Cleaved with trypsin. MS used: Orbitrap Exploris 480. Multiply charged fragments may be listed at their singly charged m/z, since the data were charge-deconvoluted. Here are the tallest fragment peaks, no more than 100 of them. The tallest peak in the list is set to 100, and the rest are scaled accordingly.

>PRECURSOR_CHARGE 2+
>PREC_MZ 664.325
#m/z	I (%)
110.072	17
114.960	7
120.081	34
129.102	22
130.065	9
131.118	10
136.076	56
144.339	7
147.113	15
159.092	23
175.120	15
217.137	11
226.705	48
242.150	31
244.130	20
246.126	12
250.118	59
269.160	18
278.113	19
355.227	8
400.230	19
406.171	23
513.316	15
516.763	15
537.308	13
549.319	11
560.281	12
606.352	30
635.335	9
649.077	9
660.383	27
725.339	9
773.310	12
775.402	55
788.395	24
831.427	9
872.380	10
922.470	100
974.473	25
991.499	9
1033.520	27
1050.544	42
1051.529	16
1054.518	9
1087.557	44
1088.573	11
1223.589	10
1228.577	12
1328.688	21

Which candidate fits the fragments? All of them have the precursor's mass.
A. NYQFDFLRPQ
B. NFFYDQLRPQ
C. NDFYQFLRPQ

Option A.

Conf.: near certain, 99%
Peak assignments:
922.470,y7
250.118,a2
136.076,imm(Y)
775.402,y6
1050.544,y8
120.081,imm(F)
1033.520,y8-NH3
660.383,y5
406.171,b3
244.130,y2
400.230,y3
278.113,b2
513.316,y4
516.763,y8-H2O++